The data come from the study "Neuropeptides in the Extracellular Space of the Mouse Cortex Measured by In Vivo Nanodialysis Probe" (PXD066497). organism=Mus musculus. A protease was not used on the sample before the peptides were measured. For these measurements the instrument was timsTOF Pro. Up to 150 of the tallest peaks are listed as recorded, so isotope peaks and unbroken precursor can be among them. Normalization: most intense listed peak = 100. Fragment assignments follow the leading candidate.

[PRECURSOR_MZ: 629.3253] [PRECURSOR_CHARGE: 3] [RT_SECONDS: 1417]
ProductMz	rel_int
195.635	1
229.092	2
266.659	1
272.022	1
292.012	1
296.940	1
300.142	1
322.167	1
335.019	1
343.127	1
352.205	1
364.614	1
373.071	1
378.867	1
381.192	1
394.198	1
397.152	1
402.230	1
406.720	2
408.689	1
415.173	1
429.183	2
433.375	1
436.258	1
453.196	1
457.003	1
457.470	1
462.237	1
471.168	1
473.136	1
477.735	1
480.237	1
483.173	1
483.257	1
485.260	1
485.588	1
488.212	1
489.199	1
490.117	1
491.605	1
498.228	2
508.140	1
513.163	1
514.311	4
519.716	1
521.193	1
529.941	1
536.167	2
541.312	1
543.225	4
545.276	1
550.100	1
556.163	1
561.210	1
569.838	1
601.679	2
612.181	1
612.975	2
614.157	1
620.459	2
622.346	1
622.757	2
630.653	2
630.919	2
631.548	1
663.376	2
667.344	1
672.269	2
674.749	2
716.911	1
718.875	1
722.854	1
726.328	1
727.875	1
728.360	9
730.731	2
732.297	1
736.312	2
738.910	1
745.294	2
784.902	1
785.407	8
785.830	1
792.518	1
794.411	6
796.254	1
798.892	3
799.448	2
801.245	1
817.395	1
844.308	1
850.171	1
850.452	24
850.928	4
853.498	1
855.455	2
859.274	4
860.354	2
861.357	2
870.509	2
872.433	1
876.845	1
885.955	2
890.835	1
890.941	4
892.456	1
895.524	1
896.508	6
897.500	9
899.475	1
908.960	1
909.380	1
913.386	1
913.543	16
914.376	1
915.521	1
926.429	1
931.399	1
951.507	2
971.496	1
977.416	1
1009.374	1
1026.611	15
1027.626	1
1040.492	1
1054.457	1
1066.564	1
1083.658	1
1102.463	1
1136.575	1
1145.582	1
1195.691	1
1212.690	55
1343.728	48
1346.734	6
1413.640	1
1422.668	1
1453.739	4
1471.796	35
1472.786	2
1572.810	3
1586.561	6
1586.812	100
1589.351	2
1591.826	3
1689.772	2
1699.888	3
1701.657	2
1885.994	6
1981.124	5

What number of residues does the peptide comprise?
The peptide has 15 residues.

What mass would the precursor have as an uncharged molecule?
First m/z − 1.00728, then × 3: 1884.954 Da.

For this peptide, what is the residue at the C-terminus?
Arginine, written R.

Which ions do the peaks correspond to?
462.24,y3 +TWR
1026.61,y8
1212.69,y9 +W
1343.73,y10 +M
1471.80,y11 +Q
1586.81,y12 +D
1699.89,y13 +I
850.45,y13^2+
860.35,b7
799.45,y6-NH3
895.52,y7-H2O
896.51,y7-NH3
784.90,y12-H2O^2+
488.21,internal IDQM
561.21,internal DQMW
861.36,b7 isotope

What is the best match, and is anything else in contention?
{"DAIDQMWLPVVRTWR": 0.99}

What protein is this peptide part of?
Phosphoglycerate mutase 1 (Pgam1, Q9DBJ1), residues 72 to 86.

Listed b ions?
b7.